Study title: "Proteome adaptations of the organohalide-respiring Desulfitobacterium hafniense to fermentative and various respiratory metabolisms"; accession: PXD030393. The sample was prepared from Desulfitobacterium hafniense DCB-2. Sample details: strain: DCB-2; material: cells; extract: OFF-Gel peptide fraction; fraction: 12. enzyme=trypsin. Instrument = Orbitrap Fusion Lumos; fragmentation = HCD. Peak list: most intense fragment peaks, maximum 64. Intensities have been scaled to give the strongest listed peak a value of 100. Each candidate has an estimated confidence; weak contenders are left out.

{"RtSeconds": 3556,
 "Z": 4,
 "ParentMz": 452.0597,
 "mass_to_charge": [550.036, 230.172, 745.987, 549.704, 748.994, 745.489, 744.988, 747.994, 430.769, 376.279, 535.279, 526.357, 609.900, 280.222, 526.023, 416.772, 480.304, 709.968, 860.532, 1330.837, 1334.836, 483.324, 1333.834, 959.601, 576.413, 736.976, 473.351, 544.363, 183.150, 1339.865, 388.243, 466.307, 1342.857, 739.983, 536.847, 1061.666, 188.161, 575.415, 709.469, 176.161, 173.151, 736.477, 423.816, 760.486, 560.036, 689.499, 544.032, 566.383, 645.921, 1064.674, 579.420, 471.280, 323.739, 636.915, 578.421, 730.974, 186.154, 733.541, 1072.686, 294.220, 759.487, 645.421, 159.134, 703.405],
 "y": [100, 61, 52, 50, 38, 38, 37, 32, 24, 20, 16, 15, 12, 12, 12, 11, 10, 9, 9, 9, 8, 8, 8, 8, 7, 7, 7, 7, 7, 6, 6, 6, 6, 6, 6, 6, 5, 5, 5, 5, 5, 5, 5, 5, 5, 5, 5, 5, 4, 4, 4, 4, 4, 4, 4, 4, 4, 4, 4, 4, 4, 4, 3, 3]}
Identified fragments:
mz,ion
376.279,y1 +K[TMT6plex]
733.541,y2 +K[TMT6plex]
423.816,y3^2+ +I
473.351,y4^2+ +V
566.383,y6^2+ +GE
609.900,y7^2+ +S
294.220,b1^2+ +[TMT6plex]-K[TMT6plex]
860.532,b4 +SGE
430.769,b4^2+
959.601,b5 +V
480.304,b5^2+
1072.686,b6 +I
536.847,b6^2+
230.172,cleaved tag
Assignment: [TMT6plex]-K[TMT6plex]SGEVIK[TMT6plex]K[TMT6plex]
Assignment confidence: probable, 90%
Runners-up: none close
Monoisotopic mass: 1804.1957 Da
Precursor mass error: +7.7 ppm
Intensity explained: 22%
Bond coverage: 6 of 7
Organism: Desulfitobacterium hafniense